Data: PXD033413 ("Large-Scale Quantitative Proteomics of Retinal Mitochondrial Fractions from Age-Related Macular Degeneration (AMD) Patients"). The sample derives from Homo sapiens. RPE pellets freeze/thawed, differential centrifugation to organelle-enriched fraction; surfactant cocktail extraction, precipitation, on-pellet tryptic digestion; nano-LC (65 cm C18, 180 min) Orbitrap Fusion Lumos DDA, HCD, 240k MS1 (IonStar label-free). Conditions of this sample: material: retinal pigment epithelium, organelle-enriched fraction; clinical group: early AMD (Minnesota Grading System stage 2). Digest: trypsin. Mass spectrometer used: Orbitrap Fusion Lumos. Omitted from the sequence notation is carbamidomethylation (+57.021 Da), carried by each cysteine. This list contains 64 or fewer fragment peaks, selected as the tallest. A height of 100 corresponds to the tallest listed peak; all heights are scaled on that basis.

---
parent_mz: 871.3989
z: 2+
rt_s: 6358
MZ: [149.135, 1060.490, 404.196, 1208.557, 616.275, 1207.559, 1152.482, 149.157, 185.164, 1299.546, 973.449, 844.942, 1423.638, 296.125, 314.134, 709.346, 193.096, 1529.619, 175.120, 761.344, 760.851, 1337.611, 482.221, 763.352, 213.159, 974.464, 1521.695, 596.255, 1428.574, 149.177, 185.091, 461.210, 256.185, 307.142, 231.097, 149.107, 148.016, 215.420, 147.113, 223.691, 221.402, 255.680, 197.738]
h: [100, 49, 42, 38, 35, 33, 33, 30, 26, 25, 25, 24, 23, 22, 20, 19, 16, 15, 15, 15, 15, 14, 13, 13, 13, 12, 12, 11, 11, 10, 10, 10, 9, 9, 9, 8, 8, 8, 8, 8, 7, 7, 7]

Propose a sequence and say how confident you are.
VITEFGTCAFPDPCK
Certainty: 0.99

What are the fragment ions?
* 147.113 = y_1
* 185.164 = a_2
* 213.159 = b_2
* 307.142 = y_2
* 404.196 = y_3
* 616.275 = y_5
* 763.352 = y_6
* 1152.482 = y_10
* 1299.546 = y_11
* 1428.574 = y_12
* 1529.619 = y_13

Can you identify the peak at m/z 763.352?
Identity of m/z 763.352: y_6 - the last 6 residues (FPDPCK), charge 1+.